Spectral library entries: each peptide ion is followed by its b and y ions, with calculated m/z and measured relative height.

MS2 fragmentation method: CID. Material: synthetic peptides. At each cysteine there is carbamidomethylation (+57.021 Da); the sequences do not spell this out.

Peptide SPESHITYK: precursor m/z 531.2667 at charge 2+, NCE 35
```
[185.092] 13 <b2>
[262.658] 2 <y4^2>
[310.176] 20 <y2>
[314.135] 16 <b3>
[331.187] 4 <y5^2>
[374.703] 3 <y6^2>
[401.167] 5 <b4>
[411.224] 48 <y3>
[439.224] 15 <y7^2>
[458.214] 2 <b8^2>
[487.751] 100 <y8^2>
[524.308] 21 <y4>
[538.226] 5 <b5>
[651.310] 29 <b6>
[661.367] 27 <y5>
[748.399] 73 <y6>
[752.357] 19 <b7>
[877.441] 54 <y7>
[915.421] 21 <b8>
[974.494] 3 <y8>
```

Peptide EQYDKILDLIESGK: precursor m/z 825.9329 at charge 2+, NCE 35
```
[258.108] 4 <b2>
[381.206] 2 <y7^2>
[420.209] 7 <y4>
[421.172] 5 <b3>
[437.748] 4 <y8^2>
[445.735] 3 <b7^2>
[503.248] 9 <b8^2>
[533.293] 4 <y5>
[536.199] 11 <b4>
[558.337] 25 <y10^2>
[559.790] 4 <b9^2>
[616.332] 19 <b10^2>
[646.377] 3 <y6>
[664.294] 2 <b5>
[680.853] 5 <b11^2>
[697.382] 100 <y12^2>
[724.369] 6 <b12^2>
[752.880] 34 <b13^2>
[761.404] 37 <y7>
[777.378] 3 <b6>
[874.488] 5 <y8>
[890.462] 38 <b7>
[987.572] 4 <y9>
[1005.489] 2 <b8>
[1115.667] 93 <y10>
[1118.573] 2 <b9>
[1230.694] 73 <y11>
[1231.657] 24 <b10>
[1393.757] 73 <y12>
[1447.731] 2 <b12>
[1504.753] 19 <b13>
[1521.816] 4 <y13>
```

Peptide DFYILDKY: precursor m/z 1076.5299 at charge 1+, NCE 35
```
[310.176] 6 <y2>
[425.203] 13 <y3>
[426.166] 100 <b3>
[538.287] 29 <y4>
[539.250] 76 <b4>
[651.371] 17 <y5>
[652.334] 45 <b5>
[767.361] 22 <b6>
[814.435] 15 <y6>
[895.456] 14 <b7>
[961.503] 40 <y7>
```

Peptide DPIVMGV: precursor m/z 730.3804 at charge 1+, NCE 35
```
[306.148] 2 <y3>
[326.171] 38 <b3>
[405.217] 9 <y4>
[425.239] 89 <b4>
[518.301] 2 <y5>
[556.280] 100 <b5>
[613.301] 58 <b6>
[615.353] 2 <y6>
```